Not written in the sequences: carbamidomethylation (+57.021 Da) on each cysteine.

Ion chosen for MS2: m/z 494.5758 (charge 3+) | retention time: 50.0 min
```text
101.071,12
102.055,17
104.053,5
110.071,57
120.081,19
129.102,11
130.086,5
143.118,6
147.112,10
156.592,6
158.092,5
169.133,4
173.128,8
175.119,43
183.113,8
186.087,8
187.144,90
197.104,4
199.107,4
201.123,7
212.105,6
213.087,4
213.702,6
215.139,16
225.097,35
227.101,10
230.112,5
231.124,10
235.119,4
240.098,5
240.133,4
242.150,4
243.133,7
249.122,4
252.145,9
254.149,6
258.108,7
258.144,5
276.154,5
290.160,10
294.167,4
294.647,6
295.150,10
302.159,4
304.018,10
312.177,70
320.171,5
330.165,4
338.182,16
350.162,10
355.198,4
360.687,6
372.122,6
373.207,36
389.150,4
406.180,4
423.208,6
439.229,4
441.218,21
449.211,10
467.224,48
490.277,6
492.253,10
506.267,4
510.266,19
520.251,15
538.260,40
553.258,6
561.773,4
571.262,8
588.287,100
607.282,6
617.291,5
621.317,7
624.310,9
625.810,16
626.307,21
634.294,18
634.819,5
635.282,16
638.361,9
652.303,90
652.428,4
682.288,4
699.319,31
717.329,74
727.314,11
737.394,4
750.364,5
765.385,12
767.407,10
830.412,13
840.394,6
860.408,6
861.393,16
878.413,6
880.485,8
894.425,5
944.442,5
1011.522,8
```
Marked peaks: 175.119 -> y1 +R, 312.177 -> y2 +H, 156.592 -> y2(2+), 441.218 -> y3 +E, 588.287 -> y4 +F, 294.647 -> y4(2+), 717.329 -> y5 +E, 830.412 -> y6 +I, 225.097 -> b2 +HS, 338.182 -> b3 +L, 467.224 -> b4 +E, 538.260 -> b5 +A, 652.303 -> b6 +N, 765.385 -> b7 +I, 894.425 -> b8 +E, 158.092 -> y1-NH3, 294.167 -> y2-H2O, 295.150 -> y2-NH3, 423.208 -> y3-H2O, 212.105 -> y3-H2O(2+), 571.262 -> y4-NH3, 699.319 -> y5-H2O, 350.162 -> y5-H2O(2+), 320.171 -> b3-H2O, 449.211 -> b4-H2O, 520.251 -> b5-H2O, 634.294 -> b6-H2O, 635.282 -> b6-NH3, 197.104 -> a2, 439.229 -> a4, 624.310 -> a6, 737.394 -> a7, 173.128 -> int. SL-CO, 183.113 -> int. SL-H2O, 186.087 -> int. AN, 201.123 -> int. SL, 243.133 -> int. LE, 330.165 -> int. SLE, 102.055 -> immonium E, 110.071 -> immonium H, 120.081 -> immonium F
Sequence: HSLEANIEFEHR
Certainty: 99%
Modifications: none
Theoretical neutral mass: 1480.7059 Da
Intensity explained: 62%
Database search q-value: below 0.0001
Order taken from the database: H1-S2
Further peaks fit a co-eluting peptide: TLQEMLEKHPEK (3+, m/z 494.93): 147.112 -> y1, 215.139 -> b2, 276.154 -> y2, 373.207 -> y3, 510.266 -> y4, 638.361 -> y5, 767.407 -> y6, 880.485 -> y7, 1011.522 -> y8

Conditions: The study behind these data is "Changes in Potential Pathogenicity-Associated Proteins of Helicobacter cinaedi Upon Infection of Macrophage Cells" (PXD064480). Biological source: Helicobacter cinaedi CCUG 18818 = ATCC BAA-847. Sample details: strain: ATCC BAA-847. Proteins were subjected to digestion with trypsin. Tandem mass spectra were obtained on Q Exactive HF.